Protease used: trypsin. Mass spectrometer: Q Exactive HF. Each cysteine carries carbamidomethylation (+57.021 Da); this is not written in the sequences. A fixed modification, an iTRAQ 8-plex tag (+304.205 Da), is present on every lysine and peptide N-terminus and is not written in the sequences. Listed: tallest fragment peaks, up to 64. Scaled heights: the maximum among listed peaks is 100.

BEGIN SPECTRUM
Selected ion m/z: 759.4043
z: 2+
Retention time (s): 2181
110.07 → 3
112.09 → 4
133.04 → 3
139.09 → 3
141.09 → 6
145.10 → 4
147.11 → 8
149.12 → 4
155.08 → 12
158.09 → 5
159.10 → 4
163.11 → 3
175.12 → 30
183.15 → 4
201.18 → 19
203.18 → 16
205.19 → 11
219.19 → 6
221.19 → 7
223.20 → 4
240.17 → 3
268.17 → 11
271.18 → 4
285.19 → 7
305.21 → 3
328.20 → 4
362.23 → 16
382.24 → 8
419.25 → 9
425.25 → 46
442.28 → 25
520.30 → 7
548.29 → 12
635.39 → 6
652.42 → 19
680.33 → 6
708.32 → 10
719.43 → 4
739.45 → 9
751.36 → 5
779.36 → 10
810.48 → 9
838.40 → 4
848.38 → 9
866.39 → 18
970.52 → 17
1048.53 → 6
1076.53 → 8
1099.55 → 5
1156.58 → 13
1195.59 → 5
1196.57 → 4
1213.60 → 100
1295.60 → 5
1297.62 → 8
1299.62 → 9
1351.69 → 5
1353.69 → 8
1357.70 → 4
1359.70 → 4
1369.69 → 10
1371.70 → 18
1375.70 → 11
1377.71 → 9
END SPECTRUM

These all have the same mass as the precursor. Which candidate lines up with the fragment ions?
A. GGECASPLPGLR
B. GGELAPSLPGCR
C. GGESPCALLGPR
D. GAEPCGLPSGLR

A, GGECASPLPGLR.

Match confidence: high
Fragment assignments: 175.12 (y1), 442.28 (y4), 652.42 (y6), 739.45 (y7), 810.48 (y8), 970.52 (y9), 1099.55 (y10), 1156.58 (y11), 362.23 (b1), 419.25 (b2), 548.29 (b3), 708.32 (b4), 779.36 (b5), 866.39 (b6), 1076.53 (b8), 158.09 (y1-NH3), 271.18 (y2-NH3), 328.20 (y3-NH3), 425.25 (y4-NH3), 635.39 (y6-NH3), 848.38 (b6-H2O), 520.30 (a3), 838.40 (a6), 155.08 (int PG), 268.17 (int LPG), 112.09 (imm. R-NH3), 133.04 (imm. C(cam))